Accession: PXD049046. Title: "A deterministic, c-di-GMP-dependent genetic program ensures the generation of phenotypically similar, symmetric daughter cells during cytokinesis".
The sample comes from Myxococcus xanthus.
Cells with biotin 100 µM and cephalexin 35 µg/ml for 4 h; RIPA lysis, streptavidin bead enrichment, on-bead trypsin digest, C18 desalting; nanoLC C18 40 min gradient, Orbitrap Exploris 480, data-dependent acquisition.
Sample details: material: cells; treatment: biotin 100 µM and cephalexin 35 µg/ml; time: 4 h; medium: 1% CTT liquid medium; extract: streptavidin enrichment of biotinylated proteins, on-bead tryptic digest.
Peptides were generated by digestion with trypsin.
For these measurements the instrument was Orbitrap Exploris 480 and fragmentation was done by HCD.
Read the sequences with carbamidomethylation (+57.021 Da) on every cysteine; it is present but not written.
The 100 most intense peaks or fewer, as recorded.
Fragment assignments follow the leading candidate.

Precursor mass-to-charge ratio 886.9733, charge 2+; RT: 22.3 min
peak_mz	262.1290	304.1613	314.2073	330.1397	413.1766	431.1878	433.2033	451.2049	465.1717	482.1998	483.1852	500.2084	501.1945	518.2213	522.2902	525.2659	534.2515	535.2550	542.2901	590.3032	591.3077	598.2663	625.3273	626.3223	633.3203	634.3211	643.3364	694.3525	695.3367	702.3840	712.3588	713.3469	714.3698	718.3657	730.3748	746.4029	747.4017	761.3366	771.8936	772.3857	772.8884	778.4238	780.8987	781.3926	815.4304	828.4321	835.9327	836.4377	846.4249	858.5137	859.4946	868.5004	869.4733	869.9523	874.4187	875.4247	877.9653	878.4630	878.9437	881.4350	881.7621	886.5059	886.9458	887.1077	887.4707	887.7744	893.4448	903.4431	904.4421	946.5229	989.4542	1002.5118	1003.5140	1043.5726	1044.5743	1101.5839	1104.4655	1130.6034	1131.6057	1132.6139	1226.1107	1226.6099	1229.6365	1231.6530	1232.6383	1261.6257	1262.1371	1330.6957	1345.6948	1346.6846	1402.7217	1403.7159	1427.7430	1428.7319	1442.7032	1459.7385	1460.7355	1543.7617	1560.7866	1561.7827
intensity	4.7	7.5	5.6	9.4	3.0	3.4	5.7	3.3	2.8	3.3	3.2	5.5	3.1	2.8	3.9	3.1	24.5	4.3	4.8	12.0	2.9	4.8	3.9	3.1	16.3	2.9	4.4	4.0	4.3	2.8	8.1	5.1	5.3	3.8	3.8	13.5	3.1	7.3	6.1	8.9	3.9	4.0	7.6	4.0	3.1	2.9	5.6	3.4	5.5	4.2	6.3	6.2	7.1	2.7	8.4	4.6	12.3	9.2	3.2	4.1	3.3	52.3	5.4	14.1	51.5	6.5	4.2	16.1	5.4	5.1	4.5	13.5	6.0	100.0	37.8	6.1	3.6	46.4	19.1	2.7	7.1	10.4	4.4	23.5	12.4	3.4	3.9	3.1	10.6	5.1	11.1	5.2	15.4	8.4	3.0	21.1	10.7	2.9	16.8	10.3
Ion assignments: y2 (304.1613) | y3 (433.2033) | y4 (534.2515) | y5 (633.3203) | y6 (746.4029) | y7 (859.4946) | y8 (946.5229) | y9 (1043.5726) | y9 2+ (522.2902) | y10 (1130.6034) | y11 (1231.6530) | y12 (1345.6948) | y13 (1402.7217) | y14 (1459.7385) | y15 (1560.7866) | y15 2+ (780.8987) | b3 (314.2073) | b6 (542.2901) | b7 (643.3364) | b8 (730.3748) | y14-NH3 (1442.7032) | y15-NH3 (1543.7617) | y15-H2O 2+ (771.8936) | y15-NH3 2+ (772.3857) | y16-H2O 2+ (828.4321) | b6-NH3 (525.2659) | b7-H2O (625.3273) | b8-H2O (712.3588) | b8-NH3 (713.3469) | parent-H2O 2+ (877.9653) | int. TGGN (330.1397) | y4 iso1 (535.2550) | y5 iso1 (634.3211) | y6 iso1 (747.4017) | y15-NH3 2+ iso1 (772.8884) | parent-H2O 2+ iso1 (878.4630) | y9 iso1 (1044.5743) | y10 iso1 (1131.6057) | y10 iso2 (1132.6139) | y13 iso1 (1403.7159) | y14 iso1 (1460.7355) | y15 iso1 (1561.7827)
Interpretation: VLTGGNTSPSLLVTEER (confidence 99%)
Mods: none
Elemental formula: C75H129N21O28
Calculated mass: 1771.9316 Da
Precursor mass error: +0.3 ppm
Intensity explained: 55%